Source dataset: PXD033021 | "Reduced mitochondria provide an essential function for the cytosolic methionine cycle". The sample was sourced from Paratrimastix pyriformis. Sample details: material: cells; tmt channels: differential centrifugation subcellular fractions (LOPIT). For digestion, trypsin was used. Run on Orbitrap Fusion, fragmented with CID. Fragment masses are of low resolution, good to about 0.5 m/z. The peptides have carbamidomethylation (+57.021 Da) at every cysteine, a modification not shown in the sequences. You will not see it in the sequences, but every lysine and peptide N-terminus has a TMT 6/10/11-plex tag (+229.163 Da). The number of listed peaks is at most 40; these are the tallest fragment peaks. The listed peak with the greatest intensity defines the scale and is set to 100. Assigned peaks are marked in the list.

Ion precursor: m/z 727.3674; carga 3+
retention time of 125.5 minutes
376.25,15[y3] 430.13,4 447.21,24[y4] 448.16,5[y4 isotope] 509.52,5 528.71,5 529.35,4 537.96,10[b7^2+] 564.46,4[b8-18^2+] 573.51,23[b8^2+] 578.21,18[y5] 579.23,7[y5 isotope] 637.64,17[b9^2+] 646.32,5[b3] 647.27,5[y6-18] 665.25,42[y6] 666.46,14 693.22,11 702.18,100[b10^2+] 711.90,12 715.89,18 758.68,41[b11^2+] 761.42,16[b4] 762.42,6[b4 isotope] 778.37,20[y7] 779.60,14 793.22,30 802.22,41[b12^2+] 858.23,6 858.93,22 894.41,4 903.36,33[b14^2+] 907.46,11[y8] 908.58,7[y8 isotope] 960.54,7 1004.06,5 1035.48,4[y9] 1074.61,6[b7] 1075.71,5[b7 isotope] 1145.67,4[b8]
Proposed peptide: IW[Trp->Kynurenin]LDPSEAQEISMANSR
Match confidence: 75%
Other possibilities: none in contention
Measured neutral mass: 2179.080 Da